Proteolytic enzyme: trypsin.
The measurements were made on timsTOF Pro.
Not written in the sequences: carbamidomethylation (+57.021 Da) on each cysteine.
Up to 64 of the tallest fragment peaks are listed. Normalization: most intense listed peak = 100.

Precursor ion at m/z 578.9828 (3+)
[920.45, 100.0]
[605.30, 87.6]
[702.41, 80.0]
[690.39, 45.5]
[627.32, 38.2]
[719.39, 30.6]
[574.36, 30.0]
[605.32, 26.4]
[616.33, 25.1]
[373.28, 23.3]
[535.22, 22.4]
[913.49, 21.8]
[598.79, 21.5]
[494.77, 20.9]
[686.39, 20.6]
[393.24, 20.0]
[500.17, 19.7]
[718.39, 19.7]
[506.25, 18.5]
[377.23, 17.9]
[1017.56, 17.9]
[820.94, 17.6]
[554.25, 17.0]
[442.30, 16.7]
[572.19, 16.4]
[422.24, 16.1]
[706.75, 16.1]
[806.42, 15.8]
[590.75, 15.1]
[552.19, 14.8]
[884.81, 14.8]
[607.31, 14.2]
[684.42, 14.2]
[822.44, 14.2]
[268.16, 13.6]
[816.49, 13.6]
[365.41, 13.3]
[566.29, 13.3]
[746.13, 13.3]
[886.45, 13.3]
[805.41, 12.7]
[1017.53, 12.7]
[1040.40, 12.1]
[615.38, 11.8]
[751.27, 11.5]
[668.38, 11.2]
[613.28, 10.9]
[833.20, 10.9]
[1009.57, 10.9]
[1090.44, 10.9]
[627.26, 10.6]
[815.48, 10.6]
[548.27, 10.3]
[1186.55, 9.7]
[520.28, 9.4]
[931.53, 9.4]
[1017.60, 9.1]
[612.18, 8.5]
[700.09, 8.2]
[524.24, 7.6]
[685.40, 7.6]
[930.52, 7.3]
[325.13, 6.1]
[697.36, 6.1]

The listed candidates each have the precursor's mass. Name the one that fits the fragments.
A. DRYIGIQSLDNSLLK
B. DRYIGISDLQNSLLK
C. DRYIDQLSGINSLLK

B = DRYIGISDLQNSLLK.

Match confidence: high
Marked peaks:
| m/z | ion |
|---|---|
| 373.28 | y3 |
| 574.36 | y5 |
| 702.41 | y6 |
| 930.52 | y8 |
| 1017.56 | y9 |
| 548.27 | b4 |
| 605.30 | b5 |
| 718.39 | b6 |
| 805.41 | b7 |
| 920.45 | b8 |
| 442.30 | y4-18 |
| 685.40 | y6-17 |
| 913.49 | y8-17 |
| 520.28 | a4 |
| 690.39 | a6 |